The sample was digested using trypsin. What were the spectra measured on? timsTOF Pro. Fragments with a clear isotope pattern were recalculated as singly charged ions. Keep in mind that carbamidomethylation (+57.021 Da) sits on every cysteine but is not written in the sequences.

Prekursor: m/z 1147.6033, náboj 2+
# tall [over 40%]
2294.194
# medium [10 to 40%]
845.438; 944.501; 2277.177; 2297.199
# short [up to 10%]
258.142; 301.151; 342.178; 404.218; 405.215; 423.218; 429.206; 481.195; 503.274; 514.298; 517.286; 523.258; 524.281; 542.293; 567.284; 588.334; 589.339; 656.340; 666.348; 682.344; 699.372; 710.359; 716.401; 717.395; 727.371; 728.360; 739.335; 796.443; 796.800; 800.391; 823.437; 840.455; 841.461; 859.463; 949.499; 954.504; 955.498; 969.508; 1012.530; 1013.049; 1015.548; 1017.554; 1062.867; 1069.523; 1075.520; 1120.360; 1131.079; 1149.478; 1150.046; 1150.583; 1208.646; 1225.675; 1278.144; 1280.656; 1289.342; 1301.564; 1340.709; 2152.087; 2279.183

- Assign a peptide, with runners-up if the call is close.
  1. AAQASLNALNDPIAVEQALQEK - very high

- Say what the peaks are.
  258.142 = y2-H2O, 342.178 = b4, 404.218 = y3, 429.206 = b5, 514.298 = a6, 524.281 = b6-H2O, 542.293 = b6, 588.334 = y5, 656.340 = b7, 699.372 = y6-NH3, 710.359 = b8-NH3, 716.401 = y6, 727.371 = b8, 823.437 = b9-NH3, 840.455 = b9, 845.438 = y7, 944.501 = y8, 954.504 = b10, 1012.530 = y19++, 1015.548 = y9, 1069.523 = b11, 1208.646 = y11-NH3, 1225.675 = y11, 1340.709 = y12, 2152.087 = y20, 2294.194 = precursor

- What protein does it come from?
  Utrophin (Utrn, E9Q6R7), residues 929 to 950.

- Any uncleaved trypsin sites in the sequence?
  None were missed.

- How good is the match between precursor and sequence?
  The calculated m/z comes out at 1147.6030, for an error of +0.3 ppm.

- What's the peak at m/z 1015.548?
  That's y9 at m/z 1015.548, in other words the last 9 residues (AVEQALQEK), charge 1+.